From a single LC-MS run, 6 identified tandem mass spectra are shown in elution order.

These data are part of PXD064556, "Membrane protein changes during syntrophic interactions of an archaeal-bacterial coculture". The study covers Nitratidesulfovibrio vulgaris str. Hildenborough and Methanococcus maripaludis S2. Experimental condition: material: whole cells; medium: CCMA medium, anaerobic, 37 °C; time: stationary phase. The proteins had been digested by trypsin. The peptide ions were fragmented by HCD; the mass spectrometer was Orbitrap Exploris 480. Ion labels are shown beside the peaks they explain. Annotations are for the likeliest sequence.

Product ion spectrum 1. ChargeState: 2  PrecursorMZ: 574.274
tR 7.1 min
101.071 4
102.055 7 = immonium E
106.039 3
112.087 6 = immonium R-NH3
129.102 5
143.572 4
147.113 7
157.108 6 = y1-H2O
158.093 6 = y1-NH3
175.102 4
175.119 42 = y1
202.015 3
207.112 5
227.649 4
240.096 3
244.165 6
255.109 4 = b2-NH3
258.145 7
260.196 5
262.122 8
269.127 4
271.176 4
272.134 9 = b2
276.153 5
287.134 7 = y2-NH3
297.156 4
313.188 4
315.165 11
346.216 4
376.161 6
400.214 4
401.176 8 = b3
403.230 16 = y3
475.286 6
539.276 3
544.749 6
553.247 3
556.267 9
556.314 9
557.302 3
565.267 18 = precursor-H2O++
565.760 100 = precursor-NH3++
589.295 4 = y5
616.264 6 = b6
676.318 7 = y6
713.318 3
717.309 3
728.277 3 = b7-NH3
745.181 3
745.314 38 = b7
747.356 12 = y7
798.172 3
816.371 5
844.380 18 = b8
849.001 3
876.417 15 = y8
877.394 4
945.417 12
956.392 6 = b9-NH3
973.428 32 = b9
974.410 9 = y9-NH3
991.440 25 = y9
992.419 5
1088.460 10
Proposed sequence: RDEASGEVER (99%)
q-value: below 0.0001
Source protein: CDC48 cell division cycle protein family member (MMP0176, Q6M0U2)
Protein positions: 286-295
Stretches of unproven order: none

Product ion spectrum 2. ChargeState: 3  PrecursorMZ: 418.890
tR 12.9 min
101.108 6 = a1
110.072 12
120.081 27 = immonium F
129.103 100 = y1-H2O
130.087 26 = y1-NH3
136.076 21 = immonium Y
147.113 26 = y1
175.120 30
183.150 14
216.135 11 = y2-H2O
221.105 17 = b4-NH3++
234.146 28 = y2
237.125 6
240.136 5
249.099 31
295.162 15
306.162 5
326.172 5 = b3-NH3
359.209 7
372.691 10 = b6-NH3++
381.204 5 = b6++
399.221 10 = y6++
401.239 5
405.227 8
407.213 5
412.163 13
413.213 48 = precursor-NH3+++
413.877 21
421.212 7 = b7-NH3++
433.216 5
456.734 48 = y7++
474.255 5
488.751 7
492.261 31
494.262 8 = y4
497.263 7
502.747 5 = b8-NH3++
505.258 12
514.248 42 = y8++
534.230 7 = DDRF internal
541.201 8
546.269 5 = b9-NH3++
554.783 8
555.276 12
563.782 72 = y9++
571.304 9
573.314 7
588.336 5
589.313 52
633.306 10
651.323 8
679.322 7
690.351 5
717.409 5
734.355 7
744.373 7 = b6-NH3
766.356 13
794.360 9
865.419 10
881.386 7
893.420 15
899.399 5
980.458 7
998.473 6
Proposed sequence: KVDDRFPYSK (99%)
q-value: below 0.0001
Source protein: Polyferredoxin, associated with F420-non-reducing hydrogenase (vhuB, Q6LWL7)
Protein positions: 67-76
Stretches of unproven order: R5-F6, P7-Y8

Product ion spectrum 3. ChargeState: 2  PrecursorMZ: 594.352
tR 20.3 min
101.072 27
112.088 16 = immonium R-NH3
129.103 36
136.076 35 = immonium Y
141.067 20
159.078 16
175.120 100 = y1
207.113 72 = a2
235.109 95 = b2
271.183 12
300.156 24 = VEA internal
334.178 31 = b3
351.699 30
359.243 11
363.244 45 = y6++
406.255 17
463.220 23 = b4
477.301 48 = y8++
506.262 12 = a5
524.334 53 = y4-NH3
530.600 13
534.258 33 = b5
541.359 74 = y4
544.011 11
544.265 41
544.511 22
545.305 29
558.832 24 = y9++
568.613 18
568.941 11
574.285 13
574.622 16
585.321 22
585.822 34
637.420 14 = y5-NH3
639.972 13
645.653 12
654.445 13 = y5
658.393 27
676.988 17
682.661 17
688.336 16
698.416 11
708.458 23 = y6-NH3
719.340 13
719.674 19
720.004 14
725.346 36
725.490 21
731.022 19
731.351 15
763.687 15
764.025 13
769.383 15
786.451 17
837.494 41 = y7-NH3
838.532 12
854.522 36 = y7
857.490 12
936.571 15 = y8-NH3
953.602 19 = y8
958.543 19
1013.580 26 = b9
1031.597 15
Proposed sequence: AYVEAIPLRR (99%)
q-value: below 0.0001
Source protein: 3-oxoacyl-[acyl-carrier-protein] reductase (fabG, Q72CS7)
Protein positions: 203-212
Stretches of unproven order: P7-R9
Further peaks fit a co-eluting peptide: QTTAQIADAIR, charge 2, m/z 594.33; its peaks: y3 359.243, y5 545.305, y6 658.393, y7 786.451, y8 857.490

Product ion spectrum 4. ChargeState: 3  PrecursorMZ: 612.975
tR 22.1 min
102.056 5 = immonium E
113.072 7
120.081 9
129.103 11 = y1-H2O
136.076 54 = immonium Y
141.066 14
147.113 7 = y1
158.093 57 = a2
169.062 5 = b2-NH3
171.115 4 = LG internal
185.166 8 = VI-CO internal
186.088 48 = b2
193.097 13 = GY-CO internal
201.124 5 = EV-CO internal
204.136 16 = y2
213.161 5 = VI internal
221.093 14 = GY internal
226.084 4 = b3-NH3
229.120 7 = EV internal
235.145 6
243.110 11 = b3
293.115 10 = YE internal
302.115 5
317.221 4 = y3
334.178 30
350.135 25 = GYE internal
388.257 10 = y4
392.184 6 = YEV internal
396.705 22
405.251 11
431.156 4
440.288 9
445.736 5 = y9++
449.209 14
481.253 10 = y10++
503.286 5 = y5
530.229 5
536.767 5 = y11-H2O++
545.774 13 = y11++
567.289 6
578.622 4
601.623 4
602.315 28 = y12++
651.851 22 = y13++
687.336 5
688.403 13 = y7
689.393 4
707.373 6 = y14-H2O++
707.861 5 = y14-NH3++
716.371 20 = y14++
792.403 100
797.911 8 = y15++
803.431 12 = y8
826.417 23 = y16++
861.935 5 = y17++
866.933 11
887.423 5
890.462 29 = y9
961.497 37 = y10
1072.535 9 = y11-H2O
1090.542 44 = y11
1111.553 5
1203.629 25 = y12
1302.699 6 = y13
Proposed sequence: NAGYEVIEASDGKDALGK (99%)
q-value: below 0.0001
Source protein: Chemotaxis protein CheY (cheY-1, Q72BP1)
Protein positions: 24-41
Stretches of unproven order: G12-K13

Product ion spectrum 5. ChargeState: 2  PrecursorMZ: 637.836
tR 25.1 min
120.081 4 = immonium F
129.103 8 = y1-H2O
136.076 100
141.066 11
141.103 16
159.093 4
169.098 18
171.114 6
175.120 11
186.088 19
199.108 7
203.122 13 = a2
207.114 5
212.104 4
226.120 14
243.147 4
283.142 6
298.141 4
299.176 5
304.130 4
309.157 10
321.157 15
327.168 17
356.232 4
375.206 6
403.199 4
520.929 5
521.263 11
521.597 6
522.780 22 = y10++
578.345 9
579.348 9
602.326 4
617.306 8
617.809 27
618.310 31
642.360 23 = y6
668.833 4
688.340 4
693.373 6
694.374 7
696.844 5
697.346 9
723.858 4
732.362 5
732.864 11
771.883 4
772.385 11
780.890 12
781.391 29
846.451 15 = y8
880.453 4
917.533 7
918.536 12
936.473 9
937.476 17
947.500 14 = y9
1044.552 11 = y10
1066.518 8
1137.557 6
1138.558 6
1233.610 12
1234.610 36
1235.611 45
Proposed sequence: MVPTGFPNVNAK (90%)
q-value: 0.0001
Source protein: Adenylosuccinate synthetase (purA, Q6LXC0)
Protein positions: 56-67
Stretches of unproven order: M1-V2, G5-F6, P7-K12
Further peaks fit a co-eluting peptide: GGAYPAGTPAEGWDFQKR, charge 3, m/z 636.64; its peaks: y1 175.120, b3 186.088, y4 578.345, y5 693.373, y7 936.473, y10 1233.610

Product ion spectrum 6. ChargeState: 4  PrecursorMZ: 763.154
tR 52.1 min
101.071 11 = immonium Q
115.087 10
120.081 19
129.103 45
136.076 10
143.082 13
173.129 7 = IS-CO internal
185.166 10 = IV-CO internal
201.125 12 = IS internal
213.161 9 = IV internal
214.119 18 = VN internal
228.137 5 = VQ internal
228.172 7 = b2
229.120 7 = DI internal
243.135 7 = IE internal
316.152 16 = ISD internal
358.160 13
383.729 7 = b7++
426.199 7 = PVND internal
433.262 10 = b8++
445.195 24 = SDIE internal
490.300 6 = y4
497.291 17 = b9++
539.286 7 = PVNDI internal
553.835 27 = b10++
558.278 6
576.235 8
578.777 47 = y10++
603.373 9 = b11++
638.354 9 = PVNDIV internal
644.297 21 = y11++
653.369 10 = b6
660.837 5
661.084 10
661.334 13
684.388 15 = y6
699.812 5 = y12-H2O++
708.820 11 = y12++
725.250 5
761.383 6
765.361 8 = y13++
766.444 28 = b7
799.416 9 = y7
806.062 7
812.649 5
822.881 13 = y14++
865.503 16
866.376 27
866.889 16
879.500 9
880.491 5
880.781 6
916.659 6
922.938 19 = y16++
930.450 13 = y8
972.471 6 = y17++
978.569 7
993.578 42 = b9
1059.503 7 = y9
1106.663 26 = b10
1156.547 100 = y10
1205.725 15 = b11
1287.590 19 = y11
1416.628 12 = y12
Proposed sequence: KVPVNDIVQLVISDIEMPEMDGHTLTR (99%)
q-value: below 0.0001
Source protein: Chemotaxis protein CheV (cheV-3, Q72DD7)
Protein positions: 235-261
Stretches of unproven order: K1-V2, P3-D6, I12-S13, G22-H23, T24-R27